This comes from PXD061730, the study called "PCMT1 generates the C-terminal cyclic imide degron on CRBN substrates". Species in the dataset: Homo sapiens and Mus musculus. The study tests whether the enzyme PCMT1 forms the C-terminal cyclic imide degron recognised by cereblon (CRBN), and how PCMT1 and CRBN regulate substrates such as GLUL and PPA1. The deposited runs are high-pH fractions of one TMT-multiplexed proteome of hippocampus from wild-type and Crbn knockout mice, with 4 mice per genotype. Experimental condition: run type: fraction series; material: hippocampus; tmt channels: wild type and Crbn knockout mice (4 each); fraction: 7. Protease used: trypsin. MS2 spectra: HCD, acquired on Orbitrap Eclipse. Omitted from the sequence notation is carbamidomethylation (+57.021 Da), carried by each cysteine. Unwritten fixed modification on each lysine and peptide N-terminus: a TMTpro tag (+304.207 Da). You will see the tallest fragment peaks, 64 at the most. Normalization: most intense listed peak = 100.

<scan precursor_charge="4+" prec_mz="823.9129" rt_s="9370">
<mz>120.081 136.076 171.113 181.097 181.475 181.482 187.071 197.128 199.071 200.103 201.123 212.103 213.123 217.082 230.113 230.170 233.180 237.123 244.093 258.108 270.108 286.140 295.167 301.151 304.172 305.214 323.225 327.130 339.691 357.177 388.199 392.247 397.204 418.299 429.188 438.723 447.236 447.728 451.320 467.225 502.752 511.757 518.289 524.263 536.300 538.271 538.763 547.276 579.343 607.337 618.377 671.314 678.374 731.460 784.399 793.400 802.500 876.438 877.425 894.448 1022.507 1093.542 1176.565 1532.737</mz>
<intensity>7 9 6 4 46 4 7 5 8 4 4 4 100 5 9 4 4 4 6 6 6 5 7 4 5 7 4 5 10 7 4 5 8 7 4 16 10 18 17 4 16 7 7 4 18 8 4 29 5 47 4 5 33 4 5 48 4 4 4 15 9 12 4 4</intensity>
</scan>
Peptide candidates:
- SGSAADTQAVADAVTYQLGFHSIELNEPP (prob. 0.90)
Modified residues: only the fixed ones; Molecular formula: C138[13C]7H223N35[15N]2O50; Calculated mass: 3291.6220 Da; Share of listed intensity explained: 59%; Observed mass: 3291.622 Da; Specificity: one end was not made by the enzyme; Order not fixed by the main ion series: G2-S3, V10-E27
Ions assigned: [(120.081, "immonium F"), (136.076, "immonium Y"), (171.113, "int(AV)"), (187.071, "int(AD)"), (199.071, "int(DT-H2O)"), (200.103, "int(QA)"), (201.123, "int(VT)"), (212.103, "int(TQ-H2O)"), (213.123, "y(2)"), (217.082, "int(DT)"), (230.113, "int(TQ)"), (244.093, "int(NE)"), (258.108, "int(AAD)"), (286.140, "int(VAD)"), (301.151, "int(TQA)"), (305.214, "tag ion"), (357.177, "int(ELN)"), (392.247, "b(1)"), (429.188, "int(GFHS)"), (467.225, "int(HSIE)"), (518.289, "b(3)-H2O"), (536.300, "b(3)"), (579.343, "a(4)"), (607.337, "b(4)"), (678.374, "b(5)"), (793.400, "b(6)"), (876.438, "b(7)-H2O"), (894.448, "b(7)"), (1022.507, "b(8)"), (1093.542, "b(9)")]